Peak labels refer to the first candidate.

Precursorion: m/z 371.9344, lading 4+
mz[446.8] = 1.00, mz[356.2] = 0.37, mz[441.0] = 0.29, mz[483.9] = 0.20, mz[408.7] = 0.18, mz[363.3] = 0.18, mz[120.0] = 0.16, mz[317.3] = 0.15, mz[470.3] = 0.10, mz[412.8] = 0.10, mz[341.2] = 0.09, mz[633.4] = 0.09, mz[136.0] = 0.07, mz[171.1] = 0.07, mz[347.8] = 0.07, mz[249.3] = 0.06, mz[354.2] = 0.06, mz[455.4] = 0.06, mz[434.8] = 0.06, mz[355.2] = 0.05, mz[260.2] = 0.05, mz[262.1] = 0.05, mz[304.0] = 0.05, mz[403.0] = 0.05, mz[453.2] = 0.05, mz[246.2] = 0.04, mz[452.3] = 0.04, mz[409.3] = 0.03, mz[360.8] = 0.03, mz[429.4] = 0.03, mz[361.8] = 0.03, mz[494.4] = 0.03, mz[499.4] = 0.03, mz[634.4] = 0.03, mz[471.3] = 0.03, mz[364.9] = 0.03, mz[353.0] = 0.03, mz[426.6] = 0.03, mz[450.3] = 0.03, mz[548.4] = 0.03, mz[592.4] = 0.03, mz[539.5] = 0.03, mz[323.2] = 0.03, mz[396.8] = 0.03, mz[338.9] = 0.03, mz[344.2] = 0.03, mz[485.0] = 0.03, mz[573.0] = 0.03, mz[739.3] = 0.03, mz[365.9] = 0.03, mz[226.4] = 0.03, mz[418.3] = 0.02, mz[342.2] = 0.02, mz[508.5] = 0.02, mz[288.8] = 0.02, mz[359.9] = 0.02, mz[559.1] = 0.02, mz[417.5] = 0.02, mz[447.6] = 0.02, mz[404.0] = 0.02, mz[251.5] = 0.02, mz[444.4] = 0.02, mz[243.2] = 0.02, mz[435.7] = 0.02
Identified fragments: 341.2 y3 +GHK | 470.3 y4 +E | 633.4 y5 +Y | 483.9 y8 2+ +GYI | 408.7 y10 3+ +KE | 446.8 y11 3+ +N | 262.1 b2 +FN | 739.3 b6 | 120.0 imm(F) | 471.3 y4 iso1 | 634.4 y5 iso1
Plausible peptides: {"FNKEGYIYEGHK": "confident"}
Calculated mass: 1483.7096 Da
Error: -0.7 ppm
Matched intensity: 42%
Bond coverage: 7 of 11
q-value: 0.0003
From protein: Isoleucine--tRNA ligase (ileS, Q182V2)
Residues: 167-178

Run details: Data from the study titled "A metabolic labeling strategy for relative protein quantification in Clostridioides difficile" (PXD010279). The sample was sourced from Clostridioides difficile 630. Recorded for this sample: strain: 630Δerm; material: cells; extract: cytosolic protein fraction; medium: brain heart infusion (BHI) complex medium; time: late exponential phase; internal standard: 15N-labelled cells grown on 15N-CDCM. The proteins were cleaved with trypsin. Spectra were acquired by CID fragmentation; the instrument was LTQ Orbitrap Velos. Expect fragment mass errors of up to 0.5 m/z.